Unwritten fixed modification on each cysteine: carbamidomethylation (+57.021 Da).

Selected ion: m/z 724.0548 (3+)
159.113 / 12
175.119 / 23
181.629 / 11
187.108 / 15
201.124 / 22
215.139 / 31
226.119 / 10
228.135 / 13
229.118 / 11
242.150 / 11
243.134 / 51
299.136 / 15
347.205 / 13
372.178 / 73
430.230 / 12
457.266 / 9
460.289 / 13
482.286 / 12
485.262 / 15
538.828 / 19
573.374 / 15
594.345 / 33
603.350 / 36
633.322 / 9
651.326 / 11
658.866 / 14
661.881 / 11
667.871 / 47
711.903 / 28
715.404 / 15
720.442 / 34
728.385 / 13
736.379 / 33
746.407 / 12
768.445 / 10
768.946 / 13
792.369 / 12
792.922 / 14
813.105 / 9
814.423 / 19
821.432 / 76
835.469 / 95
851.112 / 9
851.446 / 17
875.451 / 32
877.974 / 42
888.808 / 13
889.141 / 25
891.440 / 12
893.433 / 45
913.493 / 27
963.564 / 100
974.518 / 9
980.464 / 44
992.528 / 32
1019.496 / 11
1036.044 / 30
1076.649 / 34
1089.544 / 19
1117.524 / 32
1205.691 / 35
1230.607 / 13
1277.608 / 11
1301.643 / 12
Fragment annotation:
175.12: y(1)
893.43: y(7)
980.46: y(8)
1117.52: y(9)
1230.61: y(10)
1301.64: y(11)
651.33: y(11)^2
736.38: y(13)^2
792.92: y(14)^2
821.43: y(15)^2
877.97: y(16)^2
913.49: y(17)^2
992.53: y(19)^2
1036.04: y(20)^2
187.11: b(2)
226.12: b(3)-H2O
159.11: a(2)
228.14: internal GLG
242.15: internal ALG
Match: VSGTALGLGIALHSPCYGQIR
Assignment confidence: confident, 99%
Next best: -
Monoisotopic mass: 2169.1365 Da | Precursor error: +2.8 ppm | Explained intensity: 32% | Source protein: Glucose-6-phosphatase (G6pc3, G3HLJ2) | Organism: Cricetulus griseus
Further peaks fit a co-eluting peptide: IEEIKDFLLTAR, 2+, precursor 724.41. Ions: b(2) 243.13, y(3) 347.21, b(3) 372.18, y(4) 460.29, b(4) 485.26, y(5) 573.37, y(6) 720.44, b(6) 728.39, y(7) 835.47, b(7) 875.45, y(8) 963.56, y(9) 1076.65, y(10) 1205.69

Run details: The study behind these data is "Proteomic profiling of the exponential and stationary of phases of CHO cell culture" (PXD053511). The sample was sourced from Cricetulus griseus. Digest: trypsin. Acquisition: HCD on Orbitrap Eclipse.